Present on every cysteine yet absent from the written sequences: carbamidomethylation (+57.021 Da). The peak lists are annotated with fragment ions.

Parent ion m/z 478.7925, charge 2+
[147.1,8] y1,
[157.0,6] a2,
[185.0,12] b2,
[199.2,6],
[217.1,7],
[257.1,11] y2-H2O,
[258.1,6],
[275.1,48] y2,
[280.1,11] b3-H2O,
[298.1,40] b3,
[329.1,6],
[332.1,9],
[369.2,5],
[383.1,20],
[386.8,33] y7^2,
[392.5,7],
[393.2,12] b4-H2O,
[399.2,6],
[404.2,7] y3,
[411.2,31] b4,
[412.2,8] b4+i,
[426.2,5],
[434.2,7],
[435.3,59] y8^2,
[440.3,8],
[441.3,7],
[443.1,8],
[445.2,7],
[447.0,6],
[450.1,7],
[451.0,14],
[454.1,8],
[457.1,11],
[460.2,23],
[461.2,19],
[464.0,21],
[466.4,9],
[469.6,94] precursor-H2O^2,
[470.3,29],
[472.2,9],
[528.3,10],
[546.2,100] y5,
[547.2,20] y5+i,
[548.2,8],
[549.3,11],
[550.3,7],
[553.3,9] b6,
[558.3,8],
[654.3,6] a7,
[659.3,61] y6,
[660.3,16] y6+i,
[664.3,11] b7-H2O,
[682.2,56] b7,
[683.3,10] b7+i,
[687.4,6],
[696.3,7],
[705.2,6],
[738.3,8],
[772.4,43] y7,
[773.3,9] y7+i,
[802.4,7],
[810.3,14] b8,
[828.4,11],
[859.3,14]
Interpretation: SPLLAAEKK (99%)
PTMs: none | Mass error: +0.2 ppm | Cleavages seen: 7 of 8 | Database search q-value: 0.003 | Observed mass: 955.570 Da | Termini: one end was not made by the enzyme

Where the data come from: Conditions of this sample: run type: standard; material: synthetic tryptic peptide pool. Spectra from Orbitrap Fusion ETD, fragmentation method CID. Fragment tolerance: 0.5 m/z. The peptides are synthetic standards.